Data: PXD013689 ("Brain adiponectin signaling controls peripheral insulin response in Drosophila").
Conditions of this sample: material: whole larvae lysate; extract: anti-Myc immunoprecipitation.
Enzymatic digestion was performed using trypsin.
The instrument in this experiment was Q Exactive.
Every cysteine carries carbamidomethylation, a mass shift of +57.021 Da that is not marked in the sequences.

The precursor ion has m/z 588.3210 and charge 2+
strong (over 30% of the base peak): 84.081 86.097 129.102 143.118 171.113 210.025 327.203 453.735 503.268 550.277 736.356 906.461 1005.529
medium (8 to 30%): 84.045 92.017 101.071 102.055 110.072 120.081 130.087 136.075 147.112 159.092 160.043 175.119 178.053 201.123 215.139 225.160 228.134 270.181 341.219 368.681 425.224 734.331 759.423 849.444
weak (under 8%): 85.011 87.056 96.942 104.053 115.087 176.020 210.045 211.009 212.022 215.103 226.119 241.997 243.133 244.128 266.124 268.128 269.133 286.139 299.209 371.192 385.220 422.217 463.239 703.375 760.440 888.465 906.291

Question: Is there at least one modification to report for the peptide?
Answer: No, nothing to report.

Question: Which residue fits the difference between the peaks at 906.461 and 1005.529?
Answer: The spacing of 99.068 matches valine (V), whose residue mass is 99.068.

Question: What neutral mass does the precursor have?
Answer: Subtract 1.00728 from the m/z and multiply the result by 2: 1174.627 Da.

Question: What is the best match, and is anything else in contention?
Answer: AVVGIWSCKR (secure, 99%)

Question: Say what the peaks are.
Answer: 84.081: imm. K-17, 86.097: imm. L/I, 143.118: a2, 159.092: imm. W, 171.113: b2, 175.119: y1, 270.181: b3, 299.209: a4, 327.203: b4, 368.681: y5^2, 425.224: y6^2, 453.735: y7^2, 463.239: y3, 503.268: y8^2, 550.277: y4, 736.356: y5, 849.444: y6, 906.461: y7, 1005.529: y8

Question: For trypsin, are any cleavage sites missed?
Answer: 1 missed: after K9.

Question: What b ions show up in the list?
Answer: b2, b3 and b4.

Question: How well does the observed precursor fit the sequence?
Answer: The error is -0.6 ppm relative to the theoretical m/z of 588.3213.

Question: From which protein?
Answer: Large ribosomal subunit protein eL43 (RpL37A, Q9VMU4), residues 50 to 59.